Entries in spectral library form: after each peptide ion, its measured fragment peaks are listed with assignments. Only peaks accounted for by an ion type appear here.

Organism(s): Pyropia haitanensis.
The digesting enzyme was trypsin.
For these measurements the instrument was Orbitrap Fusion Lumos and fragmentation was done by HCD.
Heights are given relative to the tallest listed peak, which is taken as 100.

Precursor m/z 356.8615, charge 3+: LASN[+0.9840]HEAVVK
<peaks>
110.071 [32.8] Imm-H
129.102 [88.3] y1-H2O
130.086 [86.8] y1-NH3
147.112 [100.0] y1
157.133 [34.1] a2
185.128 [10.3] b2
246.181 [36.9] y2
300.156 [8.6] internal EAV
338.147 [14.0] internal HEA
341.696 [27.1] y6 2+
399.214 [10.2] y7 2+
411.165 [17.6] internal ASN[+0.9840]H
416.287 [15.7] y4
437.215 [25.8] internal HEAV
442.727 [15.9] y8 2+
453.175 [18.0] internal N[+0.9840]HEA
469.171 [28.4] internal SN[+0.9840]HE
545.331 [22.7] y5
797.415 [7.9] y7
</peaks>
Conf.: confident, 99%